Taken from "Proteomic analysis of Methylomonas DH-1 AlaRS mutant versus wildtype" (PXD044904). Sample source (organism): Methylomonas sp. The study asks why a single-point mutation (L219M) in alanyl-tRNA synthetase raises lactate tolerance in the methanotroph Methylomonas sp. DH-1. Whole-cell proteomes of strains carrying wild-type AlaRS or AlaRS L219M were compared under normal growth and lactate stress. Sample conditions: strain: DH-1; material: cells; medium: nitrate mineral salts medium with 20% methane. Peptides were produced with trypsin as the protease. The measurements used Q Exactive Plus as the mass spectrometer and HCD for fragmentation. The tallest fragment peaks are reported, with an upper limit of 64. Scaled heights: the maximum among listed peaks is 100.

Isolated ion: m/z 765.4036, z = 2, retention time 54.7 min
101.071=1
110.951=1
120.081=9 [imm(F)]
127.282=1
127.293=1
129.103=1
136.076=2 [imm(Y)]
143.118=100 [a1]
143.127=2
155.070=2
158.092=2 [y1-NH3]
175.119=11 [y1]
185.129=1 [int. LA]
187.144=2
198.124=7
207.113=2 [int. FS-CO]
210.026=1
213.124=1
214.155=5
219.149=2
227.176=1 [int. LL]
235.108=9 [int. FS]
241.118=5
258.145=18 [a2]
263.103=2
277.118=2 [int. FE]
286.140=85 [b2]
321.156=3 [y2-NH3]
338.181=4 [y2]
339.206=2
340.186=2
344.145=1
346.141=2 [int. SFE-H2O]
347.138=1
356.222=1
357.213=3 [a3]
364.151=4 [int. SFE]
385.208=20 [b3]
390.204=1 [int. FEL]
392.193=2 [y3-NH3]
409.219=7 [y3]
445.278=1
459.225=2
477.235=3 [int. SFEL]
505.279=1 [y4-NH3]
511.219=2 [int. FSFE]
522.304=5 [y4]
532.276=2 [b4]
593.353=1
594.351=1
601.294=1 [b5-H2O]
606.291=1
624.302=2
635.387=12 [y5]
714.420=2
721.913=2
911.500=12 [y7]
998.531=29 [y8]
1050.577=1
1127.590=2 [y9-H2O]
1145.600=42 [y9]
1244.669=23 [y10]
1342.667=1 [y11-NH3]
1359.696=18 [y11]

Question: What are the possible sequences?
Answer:
1. [Carbamidomethyl]-IDVFSFELLAYR, fairly high

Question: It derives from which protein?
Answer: Vitamin B12-dependent ribonucleotide reductase (A1353_15820, A0A177MCM3, Methylomonas methanica), residues 560 to 571; it is shared, with other genes numbering 5.